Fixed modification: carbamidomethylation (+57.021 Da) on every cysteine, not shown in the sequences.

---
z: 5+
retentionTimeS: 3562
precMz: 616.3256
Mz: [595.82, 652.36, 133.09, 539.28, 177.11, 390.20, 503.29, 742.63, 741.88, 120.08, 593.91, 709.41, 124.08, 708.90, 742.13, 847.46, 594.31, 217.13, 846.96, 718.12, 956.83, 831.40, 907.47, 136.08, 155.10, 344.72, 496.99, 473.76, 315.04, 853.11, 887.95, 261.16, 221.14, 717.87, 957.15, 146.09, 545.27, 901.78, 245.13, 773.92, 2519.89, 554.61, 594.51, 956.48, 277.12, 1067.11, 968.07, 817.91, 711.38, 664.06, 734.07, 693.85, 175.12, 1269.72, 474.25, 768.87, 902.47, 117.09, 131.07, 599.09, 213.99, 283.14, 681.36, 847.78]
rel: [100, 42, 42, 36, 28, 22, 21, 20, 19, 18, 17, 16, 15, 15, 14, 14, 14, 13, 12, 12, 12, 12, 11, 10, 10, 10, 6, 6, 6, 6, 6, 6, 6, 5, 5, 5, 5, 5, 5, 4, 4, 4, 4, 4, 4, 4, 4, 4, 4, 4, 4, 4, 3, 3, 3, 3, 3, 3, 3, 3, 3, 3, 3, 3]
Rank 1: LPFYNQDHEKLFELILMEEIRFPR - confident, 99%
Modifications: none
Molecular formula: C144H217N35O38S
Backbone bonds with an ion: 12 of 23
Organism: Homo sapiens
Residues whose order the peaks leave open: L1-P2, N5-D7, H8-L11, F12-E13, I20-P23
Ion assignments:
ion	m/z
y1+	175.12
y5++	344.72
y7++	473.76
y8++	539.28
y9++	595.82
y10++	652.36
y11++	708.90
y13++	846.96
y17+++	734.07
y20+++	853.11
y21+++	907.47
y22+++	956.48
b13++	831.40
b13+++	554.61
b14++	887.95
b17+++	711.38
PF-CO internal	217.13
PF internal	245.13
LF internal	261.16
FE internal	277.12
LFE internal	390.20
LFEL internal	503.29
imm. F	120.08
imm. Y	136.08
y11++ isotope	709.41
y13++ isotope	847.46

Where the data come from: The sample material stems from Homo sapiens. Proteolytic enzyme: trypsin. For these spectra the fragmentation method was HCD.